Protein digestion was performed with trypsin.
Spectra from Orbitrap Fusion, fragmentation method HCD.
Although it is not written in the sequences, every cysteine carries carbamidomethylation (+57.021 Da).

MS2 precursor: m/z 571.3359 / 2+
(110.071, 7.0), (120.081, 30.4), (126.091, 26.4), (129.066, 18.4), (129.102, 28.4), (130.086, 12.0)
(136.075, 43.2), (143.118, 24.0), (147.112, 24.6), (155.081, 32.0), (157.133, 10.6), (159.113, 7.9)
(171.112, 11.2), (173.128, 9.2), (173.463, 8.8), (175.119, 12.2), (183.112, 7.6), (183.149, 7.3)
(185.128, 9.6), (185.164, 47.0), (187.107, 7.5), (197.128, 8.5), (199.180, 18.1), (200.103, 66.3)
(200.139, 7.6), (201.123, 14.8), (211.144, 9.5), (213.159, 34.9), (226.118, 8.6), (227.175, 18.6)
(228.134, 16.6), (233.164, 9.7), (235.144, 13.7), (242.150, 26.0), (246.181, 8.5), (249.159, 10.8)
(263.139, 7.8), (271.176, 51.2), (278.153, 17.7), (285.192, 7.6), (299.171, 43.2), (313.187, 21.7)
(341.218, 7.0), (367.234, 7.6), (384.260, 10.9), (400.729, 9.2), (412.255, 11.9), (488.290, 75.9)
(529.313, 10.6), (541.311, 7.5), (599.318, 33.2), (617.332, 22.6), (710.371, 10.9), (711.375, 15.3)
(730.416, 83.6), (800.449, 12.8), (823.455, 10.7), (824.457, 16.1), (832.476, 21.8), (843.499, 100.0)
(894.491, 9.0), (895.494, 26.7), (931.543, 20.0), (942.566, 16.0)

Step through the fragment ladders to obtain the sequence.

Neutral precursor mass: 1140.657 Da, from m/z 571.3359 at charge 2+.

y ions, from the C-terminus, starting at water plus a proton (19.018):
y1 147.112: +128.094 = K
y2 278.153: +131.041 = M
y4 488.290: +210.137 = maybe L/I + P; order not shown
y5 617.332: +129.042 = E
y6 730.416: +113.084 = L/I
y7 843.499: +113.083 = L/I
y8 942.566: +99.067 = V
The last y ion falls 199.10 short of MH+, which corresponds to maybe A + Q; order not shown

The b-ion series, read from the N-terminus, with a start of 1.007 (one proton):
b 129.066: +128.059 = maybe Q, or A + G; order not shown
b 200.103: +71.037 = A
b 299.171: +99.068 = V
b 412.255: +113.084 = L/I

From these steps alone: <128.059>AVLLE<210.137>MK. L is written for L/I.

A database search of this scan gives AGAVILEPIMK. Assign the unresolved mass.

AG accounts for the 128.059 gap (calc. 128.059).
PI accounts for the 210.137 gap (calc. 210.137).
The peptide's calculated mass is 1140.658 Da.

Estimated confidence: 0.99
Peak assignments: y7+ 843.499, y6+ 730.416, y4+ 488.290, b3+ 200.103, a4+ 271.176, b4+ 299.171, y5-H2O+ 599.318, y1-H2O+ 129.102, y1+ 147.112, y5+ 617.332, b2+ 129.066, y2+ 278.153, internal GAV 228.134, y8+ 942.566, y1-NH3+ 130.086, b5+ 412.255, a5+ 384.260, internal GAVI 341.218